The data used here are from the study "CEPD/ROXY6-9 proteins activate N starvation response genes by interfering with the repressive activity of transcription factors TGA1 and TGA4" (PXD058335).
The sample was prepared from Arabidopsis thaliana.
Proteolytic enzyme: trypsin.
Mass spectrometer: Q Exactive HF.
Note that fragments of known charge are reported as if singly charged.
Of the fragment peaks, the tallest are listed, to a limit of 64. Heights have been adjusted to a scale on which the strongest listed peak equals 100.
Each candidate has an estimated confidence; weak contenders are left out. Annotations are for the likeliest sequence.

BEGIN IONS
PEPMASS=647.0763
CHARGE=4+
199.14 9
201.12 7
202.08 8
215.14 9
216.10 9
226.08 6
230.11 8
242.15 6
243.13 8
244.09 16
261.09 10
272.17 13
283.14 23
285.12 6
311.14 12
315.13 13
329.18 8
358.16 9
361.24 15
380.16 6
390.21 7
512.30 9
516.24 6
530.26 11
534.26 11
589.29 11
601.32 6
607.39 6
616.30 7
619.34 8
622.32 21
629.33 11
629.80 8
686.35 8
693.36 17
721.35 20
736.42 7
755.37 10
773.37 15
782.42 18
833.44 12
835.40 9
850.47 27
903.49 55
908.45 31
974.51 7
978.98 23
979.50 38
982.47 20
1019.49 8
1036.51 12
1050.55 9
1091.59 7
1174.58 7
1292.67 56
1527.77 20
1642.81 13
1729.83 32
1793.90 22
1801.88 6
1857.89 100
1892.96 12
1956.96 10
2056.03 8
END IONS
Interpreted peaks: y8 = 974.51, y10^2+ = 629.80, y11^2+ = 686.35, y13 = 1527.77, y14 = 1642.81, y15 = 1729.83, y17 = 1857.89, y18 = 1956.96, y18^2+ = 978.98, y19 = 2056.03, b2 = 202.08, b5 = 530.26, b6 = 629.33, y17-CH4SO = 1793.90, y18-CH4SO = 1892.96, b3-H2O = 285.12, int. GAS = 216.10, int. TQV = 329.18
Rank 1: NSTQVVVGASDGVIHM[+15.9949]FSIDHISR
Match confidence: 90%
Share of listed intensity explained: 33%; Cleavages seen: 10 of 23; Precursor neutral mass: 2584.276 Da; Residues the ladder does not order: N1-S2, T3-V5, G8-A9, G12-V13, H15-M16, F17-R24